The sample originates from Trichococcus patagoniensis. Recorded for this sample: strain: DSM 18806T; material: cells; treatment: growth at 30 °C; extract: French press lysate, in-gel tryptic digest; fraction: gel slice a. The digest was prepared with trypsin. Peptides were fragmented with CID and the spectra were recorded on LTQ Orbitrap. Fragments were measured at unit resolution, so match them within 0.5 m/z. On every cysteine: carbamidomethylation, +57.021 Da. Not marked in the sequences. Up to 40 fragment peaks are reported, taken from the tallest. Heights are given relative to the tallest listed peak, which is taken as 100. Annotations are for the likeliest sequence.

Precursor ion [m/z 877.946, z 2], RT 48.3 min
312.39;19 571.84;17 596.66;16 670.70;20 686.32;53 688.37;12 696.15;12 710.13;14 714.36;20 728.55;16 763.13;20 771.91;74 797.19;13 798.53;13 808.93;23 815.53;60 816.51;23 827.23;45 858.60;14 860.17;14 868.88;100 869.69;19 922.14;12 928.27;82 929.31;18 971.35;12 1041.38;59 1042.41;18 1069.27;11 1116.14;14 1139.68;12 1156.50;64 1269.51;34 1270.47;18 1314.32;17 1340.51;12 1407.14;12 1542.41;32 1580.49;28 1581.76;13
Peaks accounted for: 571.84 -> y4 | 686.32 -> y5 | 815.53 -> y6 | 928.27 -> y7 | 1041.38 -> y8 | 1156.50 -> y9 | 1269.51 -> y10 | 1340.51 -> y11 | 670.70 -> y11++ | 728.55 -> y12++ | 1542.41 -> y13 | 771.91 -> y13++ | 714.36 -> b7 | 827.23 -> b8 | 1069.27 -> b10 | 1314.32 -> b12 | 1580.49 -> b14 | 797.19 -> y6-H2O | 696.15 -> b7-H2O | 868.88 -> precursor-H2O++ | 816.51 -> y6 isotope | 929.31 -> y7 isotope | 1042.41 -> y8 isotope | 1270.47 -> y10 isotope
Possible peptides:
#1 LVSDALDLLENMEHR: 0.99
Mods: none
Calculated mass: 1753.8669 Da
Cleavages seen: 12 of 14
Protein: Glutamate synthase (NADH) large subunit (C8U37_10539, A0A2T5IMV9)
Protein positions: 38-52
Species: Trichococcus patagoniensis
Residues the ladder does not order: L1-V2, E13-H14